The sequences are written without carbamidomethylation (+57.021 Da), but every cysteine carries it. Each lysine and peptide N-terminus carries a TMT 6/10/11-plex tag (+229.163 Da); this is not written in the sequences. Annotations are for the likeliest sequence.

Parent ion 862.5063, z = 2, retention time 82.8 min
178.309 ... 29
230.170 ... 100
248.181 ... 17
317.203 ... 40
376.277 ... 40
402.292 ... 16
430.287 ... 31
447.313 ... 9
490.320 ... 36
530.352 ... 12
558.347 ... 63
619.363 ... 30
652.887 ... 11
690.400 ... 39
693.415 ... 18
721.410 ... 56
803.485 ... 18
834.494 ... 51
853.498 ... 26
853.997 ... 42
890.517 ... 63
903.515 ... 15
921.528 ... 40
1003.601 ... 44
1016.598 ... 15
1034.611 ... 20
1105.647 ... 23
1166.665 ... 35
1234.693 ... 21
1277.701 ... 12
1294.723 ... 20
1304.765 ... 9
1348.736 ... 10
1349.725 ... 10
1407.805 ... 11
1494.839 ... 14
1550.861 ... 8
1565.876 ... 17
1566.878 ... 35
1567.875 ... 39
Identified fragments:
m/z 376.277: y1 +K
m/z 490.320: y2 +N
m/z 619.363: y3 +E
m/z 690.400: y4 +A
m/z 803.485: y5 +L
m/z 890.517: y6 +S
m/z 1003.601: y7 +L
m/z 1166.665: y8 +Y
m/z 1294.723: y9 +Q
m/z 1407.805: y10 +L
m/z 317.203: b1 +S
m/z 430.287: b2 +L
m/z 558.347: b3 +Q
m/z 721.410: b4 +Y
m/z 834.494: b5 +L
m/z 921.528: b6 +S
m/z 1034.611: b7 +L
m/z 1105.647: b8 +A
m/z 1234.693: b9 +E
m/z 1348.736: b10 +N
m/z 1277.701: y9-NH3
m/z 903.515: b6-H2O
m/z 1016.598: b7-H2O
m/z 402.292: a2
m/z 530.352: a3
m/z 693.415: a4
m/z 853.498: p-H2O++
m/z 853.997: p-NH3++
m/z 230.170: whole tag
Likeliest peptide: SLQYLSLAENK (99%)
Theoretical neutral mass: 1722.9922 Da | Intensity explained: 83% | Cleavages seen: 10 of 10 | Measured neutral mass: 1722.998 Da | Residues the ladder does not order: none

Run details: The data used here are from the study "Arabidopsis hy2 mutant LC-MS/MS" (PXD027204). Source organism: Arabidopsis thaliana. Seedlings lysed in urea/SDS buffer, FASP digestion, TMT6 labelling, offline pre-fractionation on Ultimate 3000, nano-LC-MS/MS on Orbitrap Fusion Lumos with EASY-nLC; Proteome Discoverer 2.1 and Scaffold Q+. Cleaved with trypsin. Instrument: Orbitrap Fusion Lumos (fragmentation by HCD).